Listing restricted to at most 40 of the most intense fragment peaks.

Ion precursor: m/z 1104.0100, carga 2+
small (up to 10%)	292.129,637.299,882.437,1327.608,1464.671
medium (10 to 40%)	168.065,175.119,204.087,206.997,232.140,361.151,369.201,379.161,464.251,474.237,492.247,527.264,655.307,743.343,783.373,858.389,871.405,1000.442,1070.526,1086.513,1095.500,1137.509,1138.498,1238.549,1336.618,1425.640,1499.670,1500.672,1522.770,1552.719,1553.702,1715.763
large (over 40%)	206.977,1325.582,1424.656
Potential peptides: {"SGSFLYQVSTHEQSESAHGR": 0.50, "SGSFIYQVSTHEQSESAHGR": 0.50}
I/L variants: identical fragment masses.
Measured neutral mass: 2206.005 Da
Matched peaks (first sequence): 175.119 is y1+, 232.140 is y2+, 292.129 is int(YQ), 361.151 is b4-H2O+, 369.201 is y3+, 379.161 is b4+, 464.251 is a5+, 474.237 is b5-H2O+, 492.247 is b5+, 527.264 is y5+, 637.299 is b6-H2O+, 655.307 is b6+, 743.343 is y7+, 783.373 is b7+, 858.389 is y15++, 871.405 is y8+, 882.437 is b8+, 1000.442 is y9+, 1070.526 is b10+, 1095.500 is parent-NH3++, 1137.509 is y10+, 1238.549 is y11+, 1325.582 is y12+, 1336.618 is b12+, 1424.656 is y13+, 1464.671 is b13+, 1552.719 is y14+, 1715.763 is y15+

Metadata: This one is from Homo sapiens. The sample: strain: OVISE; material: cultured cells; genotype: ARID1A mutant with tet-inducible wild-type ARID1A; treatment: vehicle (DMSO); time: 96 h; medium: RPMI 1640 with 10% fetal calf serum. The peptides result from digestion with trypsin. MS2 fragmentation method: HCD.